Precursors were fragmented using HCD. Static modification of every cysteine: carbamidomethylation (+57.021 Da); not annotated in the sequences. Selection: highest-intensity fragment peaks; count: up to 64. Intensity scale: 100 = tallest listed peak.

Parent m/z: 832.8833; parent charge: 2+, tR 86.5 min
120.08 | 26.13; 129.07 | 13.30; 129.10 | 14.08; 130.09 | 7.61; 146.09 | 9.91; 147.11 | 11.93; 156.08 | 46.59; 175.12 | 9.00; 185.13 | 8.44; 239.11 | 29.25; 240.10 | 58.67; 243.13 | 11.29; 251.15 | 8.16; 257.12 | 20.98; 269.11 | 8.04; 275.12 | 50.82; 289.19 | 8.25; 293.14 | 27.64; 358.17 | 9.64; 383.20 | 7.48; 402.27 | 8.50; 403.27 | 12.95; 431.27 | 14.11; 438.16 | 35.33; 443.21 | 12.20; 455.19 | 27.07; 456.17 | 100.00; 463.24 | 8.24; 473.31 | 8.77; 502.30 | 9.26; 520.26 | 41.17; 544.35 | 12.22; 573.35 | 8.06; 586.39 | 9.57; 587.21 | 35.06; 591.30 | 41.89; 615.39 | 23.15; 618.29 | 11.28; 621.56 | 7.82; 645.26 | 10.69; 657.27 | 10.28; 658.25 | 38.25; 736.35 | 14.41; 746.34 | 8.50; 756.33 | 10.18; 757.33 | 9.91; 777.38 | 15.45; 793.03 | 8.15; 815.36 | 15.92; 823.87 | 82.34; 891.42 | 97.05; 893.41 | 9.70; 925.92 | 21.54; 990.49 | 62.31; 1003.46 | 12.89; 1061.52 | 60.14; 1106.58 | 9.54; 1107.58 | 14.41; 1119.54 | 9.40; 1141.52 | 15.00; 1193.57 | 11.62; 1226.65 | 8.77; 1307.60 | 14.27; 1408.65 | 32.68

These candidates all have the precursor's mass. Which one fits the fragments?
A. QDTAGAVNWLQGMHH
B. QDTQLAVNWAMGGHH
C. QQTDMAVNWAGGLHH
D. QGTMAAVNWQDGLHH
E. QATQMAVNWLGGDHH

Choose C, QQTDMAVNWAGGLHH.

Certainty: 99%
Peak identities: 129.07: AG internal; 156.08: y1; 239.11: b2-H2O; 240.10: b2-NH3; 251.15: LH internal; 257.12: b2; 275.12: y2-H2O; 293.14: y2; 358.17: b3; 455.19: b4-H2O; 456.17: b4-NH3; 463.24: y4; 520.26: y5; 587.21: b5-NH3; 591.30: y6; 657.27: b6-H2O; 658.25: b6-NH3; 746.34: b14-H2O^2; 756.33: b7-H2O; 777.38: y7; 823.87: prec-H2O^2; 891.42: y8; 990.49: y9; 1061.52: y10; 1307.60: y12; 1408.65: y13